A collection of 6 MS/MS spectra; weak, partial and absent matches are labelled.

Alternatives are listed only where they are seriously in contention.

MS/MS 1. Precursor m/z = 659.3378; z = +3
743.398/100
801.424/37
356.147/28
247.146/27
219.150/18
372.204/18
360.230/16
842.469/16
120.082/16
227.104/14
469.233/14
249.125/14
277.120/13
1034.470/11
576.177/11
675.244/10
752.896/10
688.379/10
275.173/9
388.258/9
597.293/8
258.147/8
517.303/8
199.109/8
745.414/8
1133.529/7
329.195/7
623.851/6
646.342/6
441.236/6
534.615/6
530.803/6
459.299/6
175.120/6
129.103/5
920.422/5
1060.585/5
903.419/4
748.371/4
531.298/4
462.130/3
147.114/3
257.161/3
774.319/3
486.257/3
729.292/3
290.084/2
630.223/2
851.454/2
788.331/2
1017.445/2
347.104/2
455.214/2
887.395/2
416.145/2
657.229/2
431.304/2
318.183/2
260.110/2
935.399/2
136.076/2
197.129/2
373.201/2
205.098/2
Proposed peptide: VFIVC(+57.02)EGDNVVPEEIQK picked at isotope +1
Estimated confidence: 99%
Explained peaks:
ion	m/z
F immonium	120.082
y(1)-H2O	129.103
y(1)	147.114
internal VP	197.129
internal PE-CO	199.109
a(2)	219.150
internal PE	227.104
b(2)	247.146
y(2)-H2O	257.161
y(2)-NH3	258.147
internal VC(+57.02)	260.110
y(2)	275.173
internal C(+57.02)E	290.084
internal C(+57.02)EG	347.104
internal PEE	356.147
b(3)	360.230
y(6)++	372.204
y(3)	388.258
internal EGDN	416.145
a(4)	431.304
internal VPEE	455.214
b(4)	459.299
internal C(+57.02)EGD	462.130
internal PEEI	469.233
y(4)	517.303
internal PEEIQ	597.293
y(5)	646.342
y(6)	743.398
b(6)	748.371
y(7)	842.469
b(8)	920.422
b(9)-NH3	1017.445
b(9)	1034.470
b(10)	1133.529

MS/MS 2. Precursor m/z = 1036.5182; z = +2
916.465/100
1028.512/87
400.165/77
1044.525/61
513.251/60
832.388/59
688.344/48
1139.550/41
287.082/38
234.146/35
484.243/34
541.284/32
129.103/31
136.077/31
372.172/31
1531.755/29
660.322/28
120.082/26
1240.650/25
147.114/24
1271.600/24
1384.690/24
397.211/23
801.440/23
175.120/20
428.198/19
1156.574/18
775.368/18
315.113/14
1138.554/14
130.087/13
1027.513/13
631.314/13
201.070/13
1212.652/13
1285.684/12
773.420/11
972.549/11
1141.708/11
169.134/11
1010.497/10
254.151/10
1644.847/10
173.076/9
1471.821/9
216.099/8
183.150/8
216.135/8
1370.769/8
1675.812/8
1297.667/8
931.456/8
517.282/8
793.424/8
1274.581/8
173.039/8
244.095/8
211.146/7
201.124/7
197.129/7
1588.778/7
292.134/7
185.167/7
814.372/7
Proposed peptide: no reliable match

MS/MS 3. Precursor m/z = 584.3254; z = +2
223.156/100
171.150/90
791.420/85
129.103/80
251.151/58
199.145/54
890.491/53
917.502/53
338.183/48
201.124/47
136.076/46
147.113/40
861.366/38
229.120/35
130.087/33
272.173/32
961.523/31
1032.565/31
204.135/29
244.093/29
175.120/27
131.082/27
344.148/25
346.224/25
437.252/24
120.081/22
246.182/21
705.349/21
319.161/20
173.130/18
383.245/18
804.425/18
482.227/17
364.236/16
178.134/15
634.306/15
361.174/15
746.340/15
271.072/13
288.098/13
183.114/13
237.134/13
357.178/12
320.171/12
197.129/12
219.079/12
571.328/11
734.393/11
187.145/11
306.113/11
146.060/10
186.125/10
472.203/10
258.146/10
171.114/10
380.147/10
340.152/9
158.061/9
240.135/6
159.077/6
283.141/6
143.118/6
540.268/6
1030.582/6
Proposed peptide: HIIVATGS(+27.99)DVK
Estimated confidence: 70%
Not ruled out: HIIVAT(+27.99)GSDVK [20%]
Too few site-determining ions to place the modification firmly.
Explained peaks (best match):
ion	m/z
y(1)-H2O	129.103
y(1)-NH3	130.087
y(1)	147.113
a(2)	223.156
y(2)	246.182
b(2)	251.151
b(3)-H2O	346.224
b(3)	364.236
y(6)	634.306
y(7)	705.349
y(9)	917.502
y(10)	1030.582

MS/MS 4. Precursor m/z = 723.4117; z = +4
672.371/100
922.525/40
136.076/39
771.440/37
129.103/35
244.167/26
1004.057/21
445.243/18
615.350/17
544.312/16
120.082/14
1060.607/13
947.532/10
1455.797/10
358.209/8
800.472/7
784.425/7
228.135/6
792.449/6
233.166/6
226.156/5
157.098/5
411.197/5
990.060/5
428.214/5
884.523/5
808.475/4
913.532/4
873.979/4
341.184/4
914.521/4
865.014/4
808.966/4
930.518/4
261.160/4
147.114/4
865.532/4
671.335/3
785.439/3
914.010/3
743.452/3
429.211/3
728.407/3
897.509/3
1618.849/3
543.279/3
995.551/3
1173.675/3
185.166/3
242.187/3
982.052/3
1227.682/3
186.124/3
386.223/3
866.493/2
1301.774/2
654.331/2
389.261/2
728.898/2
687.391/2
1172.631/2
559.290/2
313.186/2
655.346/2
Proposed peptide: FLKPSVAGFLLQK(+57.02)ELDYLVGAVSNPK
Estimated confidence: 65%
Not ruled out: FLKPSVAGFLLQKE(+57.02)LDYLVGAVSNPK [10%]
Too few site-determining ions to place the modification firmly.
Explained peaks (best match):
ion	m/z
F immonium	120.082
y(1)-H2O	129.103
Y immonium	136.076
y(1)	147.114
internal VG	157.098
b(3)-H2O++	186.124
y(2)-H2O	226.156
internal VAG	228.135
a(2)	233.166
internal LK	242.187
y(2)	244.167
b(2)	261.160
internal KPS	313.186
y(3)-NH3	341.184
y(3)	358.209
y(8)++	386.223
b(3)	389.261
y(4)-NH3	428.214
y(4)	445.243
internal K(+57.02)ELD	543.279
y(5)	544.312
internal PSVAGF	559.290
y(6)	615.350
y(7)-NH3	655.346
y(7)	672.371
b(7)	743.452
y(8)	771.440
b(8)	800.472
b(14)++	808.475
b(15)++	865.014
y(9)	884.523
b(16)-H2O++	913.532
b(16)-NH3++	914.010
b(16)++	922.525
b(9)-NH3	930.518
b(9)	947.532
b(17)-NH3++	995.551
b(17)++	1004.057
b(12)	1301.774

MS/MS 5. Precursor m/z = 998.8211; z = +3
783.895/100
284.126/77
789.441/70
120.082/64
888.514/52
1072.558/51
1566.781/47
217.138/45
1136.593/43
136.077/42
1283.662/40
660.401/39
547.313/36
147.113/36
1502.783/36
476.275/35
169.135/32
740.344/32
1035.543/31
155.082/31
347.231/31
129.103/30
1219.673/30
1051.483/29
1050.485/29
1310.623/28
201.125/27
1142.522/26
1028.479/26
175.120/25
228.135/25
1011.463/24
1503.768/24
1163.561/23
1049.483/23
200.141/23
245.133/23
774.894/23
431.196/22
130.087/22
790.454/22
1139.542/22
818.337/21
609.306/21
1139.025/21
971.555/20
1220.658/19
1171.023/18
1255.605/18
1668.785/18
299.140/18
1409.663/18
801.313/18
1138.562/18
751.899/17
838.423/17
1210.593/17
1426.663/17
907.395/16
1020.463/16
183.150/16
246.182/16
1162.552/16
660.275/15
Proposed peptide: LMEGNDTGPINIGNPGEFTM(+15.99)VELAETVK picked at isotope +2
Estimated confidence: 99%
Explained peaks:
ion	m/z
F immonium	120.082
y(1)-H2O	129.103
y(1)-NH3	130.087
y(1)	147.113
internal GP	155.082
internal IN-CO	200.141
internal TV	201.125
a(2)	217.138
internal IN	228.135
b(2)	245.133
y(2)	246.182
internal PGE	284.126
y(3)	347.231
b(4)	431.196
y(4)	476.275
y(5)	547.313
b(6)	660.275
y(6)	660.401
y(14)-CH4SO++	751.899
y(14)-H2O++	774.894
y(14)++	783.895
y(7)	789.441
b(8)-NH3	801.313
b(8)	818.337
y(8)	888.514
b(10)	1028.479
y(9)	1035.543
y(10)	1136.593
b(11)	1142.522
b(12)	1255.605
y(11)	1283.662
b(14)	1426.663
y(14)-CH4SO	1502.783
y(14)	1566.781

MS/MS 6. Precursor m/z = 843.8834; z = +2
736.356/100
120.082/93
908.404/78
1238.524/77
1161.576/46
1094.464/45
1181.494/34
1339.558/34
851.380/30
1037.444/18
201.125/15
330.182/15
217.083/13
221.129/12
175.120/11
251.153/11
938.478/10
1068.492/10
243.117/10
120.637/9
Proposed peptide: LSFTGSGEGN(+0.98)GGFWNR
Estimated confidence: 98%
Explained peaks:
ion	m/z
F immonium	120.082
y(1)	175.120
b(2)	201.125
b(3)-H2O	330.182
y(6)	736.356
y(7)	851.380
y(8)	908.404
y(9)	1037.444
y(10)	1094.464
y(11)	1181.494
y(12)	1238.524
y(13)	1339.558

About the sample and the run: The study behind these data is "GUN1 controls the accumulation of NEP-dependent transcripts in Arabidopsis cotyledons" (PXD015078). The analysed material came from Arabidopsis thaliana. The proteins had been digested by trypsin. Spectrometer: Q Exactive.